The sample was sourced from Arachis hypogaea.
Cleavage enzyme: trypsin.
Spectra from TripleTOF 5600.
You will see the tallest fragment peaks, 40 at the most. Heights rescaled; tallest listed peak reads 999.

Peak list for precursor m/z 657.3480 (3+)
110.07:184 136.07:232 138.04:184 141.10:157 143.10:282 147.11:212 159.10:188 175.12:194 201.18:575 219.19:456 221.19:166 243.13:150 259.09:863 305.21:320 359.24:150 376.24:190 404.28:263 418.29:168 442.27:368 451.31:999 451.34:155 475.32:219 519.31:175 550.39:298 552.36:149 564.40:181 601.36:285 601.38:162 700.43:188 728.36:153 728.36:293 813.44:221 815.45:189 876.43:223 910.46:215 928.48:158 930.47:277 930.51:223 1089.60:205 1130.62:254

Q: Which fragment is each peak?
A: 175.12 y1 | 359.24 y3 | 601.36 y5 | 700.43 y6 | 815.45 y7 | 930.47 y8 | 1130.62 y10 | 442.27 b1 | 910.46 b6-NH3 | 110.07 imm. H | 305.21 whole tag

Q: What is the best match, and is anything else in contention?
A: (+304.21)-HNGNISLDDVIEIAR - high, 90%

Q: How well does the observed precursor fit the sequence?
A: Compared with the calculated m/z (657.3585), the error amounts to -15.9 ppm.

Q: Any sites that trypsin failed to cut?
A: None.

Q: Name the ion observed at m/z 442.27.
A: The ion b1 gives the peak at m/z 442.27; it corresponds to the first residue (H), charge 1+.

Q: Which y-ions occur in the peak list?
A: y1, y3, y5, y6, y7, y8 and y10.